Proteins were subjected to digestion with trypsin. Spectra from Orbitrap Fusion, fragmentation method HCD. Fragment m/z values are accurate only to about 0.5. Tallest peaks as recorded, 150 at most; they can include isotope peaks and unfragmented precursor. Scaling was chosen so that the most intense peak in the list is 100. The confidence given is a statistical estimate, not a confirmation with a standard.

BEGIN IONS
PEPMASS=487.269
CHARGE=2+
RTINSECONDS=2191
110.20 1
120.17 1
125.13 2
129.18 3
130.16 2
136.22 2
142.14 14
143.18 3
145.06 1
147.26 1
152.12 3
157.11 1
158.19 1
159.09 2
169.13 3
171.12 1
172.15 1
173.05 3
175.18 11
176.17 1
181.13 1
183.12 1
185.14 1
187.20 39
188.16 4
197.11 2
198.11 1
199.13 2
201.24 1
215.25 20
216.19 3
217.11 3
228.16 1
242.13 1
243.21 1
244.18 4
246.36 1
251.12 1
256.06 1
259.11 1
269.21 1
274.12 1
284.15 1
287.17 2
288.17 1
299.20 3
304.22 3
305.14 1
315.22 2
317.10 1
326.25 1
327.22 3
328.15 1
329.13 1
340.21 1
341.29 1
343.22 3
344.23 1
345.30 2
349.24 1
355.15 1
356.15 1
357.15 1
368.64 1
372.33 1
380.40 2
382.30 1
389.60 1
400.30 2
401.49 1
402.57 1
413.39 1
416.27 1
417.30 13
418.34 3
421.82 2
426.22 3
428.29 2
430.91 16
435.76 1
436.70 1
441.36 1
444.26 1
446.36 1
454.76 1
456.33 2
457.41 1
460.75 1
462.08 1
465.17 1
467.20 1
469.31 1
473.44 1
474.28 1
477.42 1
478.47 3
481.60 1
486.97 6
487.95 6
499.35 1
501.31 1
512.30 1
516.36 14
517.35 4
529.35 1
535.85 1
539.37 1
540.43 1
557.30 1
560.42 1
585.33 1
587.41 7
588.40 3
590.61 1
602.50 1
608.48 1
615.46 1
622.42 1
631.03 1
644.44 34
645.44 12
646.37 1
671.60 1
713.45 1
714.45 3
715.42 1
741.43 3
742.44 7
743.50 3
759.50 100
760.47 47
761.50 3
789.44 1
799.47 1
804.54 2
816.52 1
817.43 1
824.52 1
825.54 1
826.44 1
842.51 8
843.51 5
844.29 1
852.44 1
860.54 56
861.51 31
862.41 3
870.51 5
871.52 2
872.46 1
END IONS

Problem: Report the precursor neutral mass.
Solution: Applying (m/z − 1.00728) × 2 yields 972.523 Da.

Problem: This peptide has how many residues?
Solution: A total of 8 residues.

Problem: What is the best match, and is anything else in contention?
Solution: LTNEVELR
Confidence: confident, 98%

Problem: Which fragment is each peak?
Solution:
- y_1, 175.18
- a_2, 187.20
- b_2-H2O, 197.11
- b_2, 215.25
- y_6^2, 380.40
- y_3-NH3, 400.30
- y_3, 417.30
- y_3 iso1, 418.34
- y_7^2, 430.91
- p-H2O^2, 478.47
- y_4, 516.36
- y_4 iso1, 517.35
- y_5, 645.44
- y_5 iso1, 646.37
- y_6-H2O, 741.43
- y_6-NH3, 742.44
- y_6-NH3 iso1, 743.50
- y_6, 759.50
- y_6 iso1, 760.47
- y_7-H2O, 842.51
- y_7, 860.54
- y_7 iso1, 861.51